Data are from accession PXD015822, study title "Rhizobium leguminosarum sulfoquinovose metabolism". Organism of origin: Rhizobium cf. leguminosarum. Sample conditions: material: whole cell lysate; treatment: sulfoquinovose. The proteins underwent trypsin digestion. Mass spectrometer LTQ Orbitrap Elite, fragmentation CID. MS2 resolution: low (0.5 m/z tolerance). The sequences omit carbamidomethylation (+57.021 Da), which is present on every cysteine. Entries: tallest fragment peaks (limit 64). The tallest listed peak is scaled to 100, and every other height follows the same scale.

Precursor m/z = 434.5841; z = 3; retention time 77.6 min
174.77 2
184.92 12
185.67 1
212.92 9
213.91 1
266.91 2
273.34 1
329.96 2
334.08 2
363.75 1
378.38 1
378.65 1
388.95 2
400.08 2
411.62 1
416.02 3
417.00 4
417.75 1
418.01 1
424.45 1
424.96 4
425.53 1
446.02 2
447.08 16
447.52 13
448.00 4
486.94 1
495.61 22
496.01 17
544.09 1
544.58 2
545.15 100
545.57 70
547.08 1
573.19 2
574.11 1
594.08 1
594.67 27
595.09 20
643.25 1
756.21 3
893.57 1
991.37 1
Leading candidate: LVVPHLYFWK
Certainty: near certain, 99%
Not ruled out: n/a
PTMs: none
Calculated mass: 1300.7332 Da
Mass error: -2.1 ppm
Matched intensity: 49%
Neutral mass: 1300.730 Da
Peak assignments:
174.77 2 ?
184.92 12 ?
185.67 1 ?
212.92 9 b2
213.91 1 ?
266.91 2 ?
273.34 1 ?
329.96 2 ?
334.08 2 ?
363.75 1 ?
378.38 1 ?
378.65 1 ?
388.95 2 ?
400.08 2 ?
411.62 1 ?
416.02 3 ?
417.00 4 ?
417.75 1 ?
418.01 1 ?
424.45 1 ?
424.96 4 ?
425.53 1 ?
446.02 2 ?
447.08 16 y6++
447.52 13 ?
448.00 4 ?
486.94 1 ?
495.61 22 y7++
496.01 17 ?
544.09 1 ?
544.58 2 ?
545.15 100 y8++
545.57 70 ?
547.08 1 ?
573.19 2 ?
574.11 1 ?
594.08 1 ?
594.67 27 y9++
595.09 20 ?
643.25 1 ?
756.21 3 y5
893.57 1 ?
991.37 1 ?